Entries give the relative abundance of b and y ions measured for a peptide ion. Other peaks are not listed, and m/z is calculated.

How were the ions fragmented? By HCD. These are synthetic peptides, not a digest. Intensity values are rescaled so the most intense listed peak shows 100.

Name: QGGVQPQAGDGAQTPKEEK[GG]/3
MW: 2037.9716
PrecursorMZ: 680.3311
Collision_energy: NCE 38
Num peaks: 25
186.087 14 b2+
243.109 19 b3+
261.156 21 y1+
324.172 20 y4++
342.177 36 b4+
372.698 3 y5++
390.198 7 y2+
470.236 34 b5+
519.241 7 y3+
567.289 9 b6+
647.336 15 y4+
695.347 6 b7+
744.389 100 y5+
766.384 4 b8+
785.379 8 y14++
845.436 28 y6+
938.433 7 b10+
973.495 4 y7+
995.454 4 b11+
1044.532 6 y8+
1066.491 5 b12+
1101.553 9 y9+
1216.580 6 y10+
1273.602 8 y11+
1344.639 9 y12+

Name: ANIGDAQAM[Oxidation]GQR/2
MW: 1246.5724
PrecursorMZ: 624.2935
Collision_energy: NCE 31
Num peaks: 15
175.119 9 y1+
186.087 98 b2+
299.171 8 b3+
356.193 3 b4+
360.199 15 y3+
471.220 6 b5+
507.234 12 y4+
531.753 17 y10++
542.257 3 b6+
578.271 31 y5+
706.330 26 y6+
777.367 30 y7+
892.394 25 y8+
949.416 100 y9+
1062.500 15 y10+

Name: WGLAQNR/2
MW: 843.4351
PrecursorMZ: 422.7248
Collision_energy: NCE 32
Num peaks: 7
175.119 15 y1+
244.108 18 b2+
289.162 7 y2+
417.220 15 y3+
488.258 52 y4+
601.342 33 y5+
658.363 100 y6+

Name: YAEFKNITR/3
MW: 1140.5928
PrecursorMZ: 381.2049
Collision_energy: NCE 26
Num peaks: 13
175.119 12 y1+
235.108 14 b2+
276.167 36 y2+
316.198 14 y5++
364.150 6 b3+
389.251 27 y3+
389.732 56 y6++
454.253 17 y7++
489.772 100 y8++
503.294 78 y4+
631.389 30 y5+
753.357 1 b6+
778.457 28 y6+

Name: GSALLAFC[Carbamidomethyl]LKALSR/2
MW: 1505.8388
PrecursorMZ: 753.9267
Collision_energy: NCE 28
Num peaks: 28
175.119 7 y1+
216.098 21 b3+
262.151 10 y2+
329.182 39 b4+
375.235 8 y3+
442.266 19 b5+
446.272 25 y4+
497.779 9 y8++
513.303 14 b6+
533.297 22 y9++
574.367 14 y5+
589.839 31 y10++
623.355 2 b12++
646.381 23 y11++
660.372 5 b7+
681.900 13 y12++
687.451 12 y6+
820.402 4 b8+
847.482 37 y7+
933.486 4 b9+
994.550 73 y8+
1061.581 3 b10+
1065.587 100 y9+
1132.618 6 b11+
1178.671 45 y10+
1245.702 5 b12+
1291.755 4 y11+
1332.734 1 b13+

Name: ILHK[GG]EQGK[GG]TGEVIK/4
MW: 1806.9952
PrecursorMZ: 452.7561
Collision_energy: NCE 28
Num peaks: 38
147.113 36 y1+
180.136 3 y3++
227.175 14 b2+
260.197 22 y2+
273.168 1 y5++
303.690 2 b4++
323.692 3 y6++
359.265 21 y3+
364.234 14 b3+
368.211 8 b5++
388.216 5 b8+++
421.898 6 b9+++
432.240 8 b6++
444.761 8 y7++
460.751 3 b7++
473.272 9 y8++
482.263 1 y11+++
483.920 6 b11+++
488.308 14 y4+
516.943 2 b12+++
527.950 52 y12+++
545.329 45 y5+
565.644 100 y13+++
581.820 5 b8++
601.822 2 y10++
606.372 3 b4+
632.344 3 b9++
646.377 45 y6+
660.855 2 b10++
722.891 7 y11++
725.376 9 b11++
735.415 8 b5+
774.910 10 b12++
791.421 5 y12++
863.473 2 b6+
888.515 2 y7+
920.495 1 b7+
945.536 3 y8+

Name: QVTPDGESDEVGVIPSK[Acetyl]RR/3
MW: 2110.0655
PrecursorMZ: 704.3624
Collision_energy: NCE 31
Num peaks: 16
175.119 2 y1+
228.134 9 b2+
329.182 7 b3+
343.209 2 y5++
477.796 2 y8++
527.330 4 y9++
591.851 16 y10++
649.365 4 y11++
685.410 3 y5+
692.881 19 y12++
757.402 5 y13++
785.913 55 y14++
843.426 26 y15++
891.953 100 y16++
942.477 51 y17++
992.011 3 y18++

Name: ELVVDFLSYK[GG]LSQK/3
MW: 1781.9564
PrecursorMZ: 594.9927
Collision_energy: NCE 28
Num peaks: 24
147.113 11 y1+
243.134 24 b2+
275.171 6 y2+
342.202 6 b3+
359.216 5 y5++
440.748 9 y6++
475.287 26 y4+
484.264 18 y7++
540.806 19 y8++
556.298 2 b5+
614.340 29 y9++
671.854 87 y10++
703.366 4 b6+
717.425 30 y5+
721.388 100 y11++
770.922 45 y12++
816.450 2 b7+
827.464 2 y13++
880.489 35 y6+
967.521 97 y7+
1066.546 2 b9+
1080.605 26 y8+
1227.673 6 y9+
1342.700 9 y10+

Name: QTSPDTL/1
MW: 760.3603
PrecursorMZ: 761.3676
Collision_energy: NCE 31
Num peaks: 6
230.114 32 b2+
233.150 24 y2+
317.146 8 b3+
348.177 4 y3+
445.229 100 y4+
532.261 34 y5+

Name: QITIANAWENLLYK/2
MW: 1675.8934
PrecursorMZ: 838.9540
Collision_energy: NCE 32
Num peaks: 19
147.113 17 y1+
242.150 58 b2+
310.176 52 y2+
343.198 42 b3+
423.260 26 y3+
456.282 5 b4+
527.319 5 b5+
536.344 16 y4+
611.317 2 y10++
650.387 38 y5+
712.399 2 b7+
779.430 37 y6+
965.509 63 y7+
1036.546 38 y8+
1150.589 75 y9+
1221.626 100 y10+
1254.648 2 b11+
1334.710 32 y11+
1435.758 76 y12+

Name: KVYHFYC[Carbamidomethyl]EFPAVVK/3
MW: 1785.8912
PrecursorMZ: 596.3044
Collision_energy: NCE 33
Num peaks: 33
147.113 47 y1+
228.171 10 b2+
246.181 44 y2+
257.173 16 y5++
264.650 6 b4++
330.708 2 y6++
338.184 9 b5++
345.250 16 y3+
391.234 3 b3+
416.287 9 y4+
419.716 10 b6++
475.244 5 y8++
499.731 11 b7++
513.340 100 y5+
528.293 48 b4+
564.253 22 b8++
637.787 22 b9++
660.408 32 y6+
675.361 21 b5+
686.313 9 b10++
698.840 13 y11++
721.832 11 b11++
780.371 7 y12++
789.451 22 y7+
829.905 6 y13++
838.425 9 b6+
949.481 29 y8+
998.455 4 b7+
1112.544 14 y9+
1127.498 11 b8+
1259.613 8 y10+
1274.566 9 b9+
1442.656 3 b11+

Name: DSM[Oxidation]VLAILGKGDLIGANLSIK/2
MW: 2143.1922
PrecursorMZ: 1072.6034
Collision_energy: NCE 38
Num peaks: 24
147.113 18 y1+
203.066 4 b2+
260.197 9 y2+
347.229 18 y3+
350.102 100 b3+
449.170 47 b4+
460.313 10 y4+
562.254 26 b5+
574.356 16 y5+
633.291 31 b6+
645.393 9 y6+
702.414 34 y7+
746.375 7 b7+
815.499 11 y8+
928.583 14 y9+
1043.609 4 y10+
1100.631 18 y11+
1101.597 4 b11+
1216.624 4 b12+
1228.726 6 y12+
1285.747 23 y13+
1398.832 13 y14+
1511.916 4 y15+
1582.953 5 y16+

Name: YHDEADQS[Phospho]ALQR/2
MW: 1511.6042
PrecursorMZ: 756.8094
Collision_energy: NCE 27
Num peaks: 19
175.119 15 y1+
301.130 100 b2+
303.178 10 y2+
416.156 28 b3+
416.262 6 y3+
487.299 14 y4+
545.199 17 b4+
616.236 14 b5+
654.297 8 y5+
675.278 43 y11++
731.263 24 b6+
782.356 8 y6+
859.322 8 b7+
897.383 11 y7+
968.420 18 y8+
1097.462 10 y9+
1210.441 4 b10+
1212.489 55 y10+
1338.500 6 b11+

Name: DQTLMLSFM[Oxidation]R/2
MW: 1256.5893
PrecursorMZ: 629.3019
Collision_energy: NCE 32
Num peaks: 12
175.119 23 y1+
244.093 100 b2+
322.154 5 y2+
345.140 48 b3+
457.235 13 y7++
458.225 17 b4+
469.223 11 y3+
556.255 58 y4+
669.339 68 y5+
800.379 91 y6+
913.463 48 y7+
1014.511 58 y8+